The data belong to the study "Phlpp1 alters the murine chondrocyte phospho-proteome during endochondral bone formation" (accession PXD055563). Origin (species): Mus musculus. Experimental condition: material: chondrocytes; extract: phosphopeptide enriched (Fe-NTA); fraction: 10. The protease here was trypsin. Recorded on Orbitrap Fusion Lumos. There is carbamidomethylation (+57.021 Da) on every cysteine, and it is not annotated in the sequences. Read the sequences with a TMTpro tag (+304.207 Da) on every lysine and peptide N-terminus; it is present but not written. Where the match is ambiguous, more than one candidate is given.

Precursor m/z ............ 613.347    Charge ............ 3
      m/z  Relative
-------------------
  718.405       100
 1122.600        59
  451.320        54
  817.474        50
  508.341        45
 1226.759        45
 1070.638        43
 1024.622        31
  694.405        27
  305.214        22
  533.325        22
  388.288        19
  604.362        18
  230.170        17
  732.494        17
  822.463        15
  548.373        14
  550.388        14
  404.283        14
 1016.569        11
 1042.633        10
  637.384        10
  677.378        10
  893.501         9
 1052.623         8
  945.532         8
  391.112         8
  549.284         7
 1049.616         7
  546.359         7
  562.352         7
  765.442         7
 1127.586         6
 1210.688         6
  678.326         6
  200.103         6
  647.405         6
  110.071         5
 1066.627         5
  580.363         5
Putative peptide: VEANVQAGAGEGK (very high, 99%)
Calculated mass: 1837.0191 Da
Share of listed intensity explained: 55%
Order not shown by the fragments: none
What each peak is: 200.103 internal QA, 305.214 whole tag, 404.283 b(1), 451.320 y(1), 508.341 y(2), 533.325 b(2), 604.362 b(3), 637.384 y(3), 677.378 y(4)-NH3, 694.405 y(4), 718.405 b(4), 765.442 y(5), 817.474 b(5), 822.463 y(6), 893.501 y(7), 945.532 b(6), 1016.569 b(7)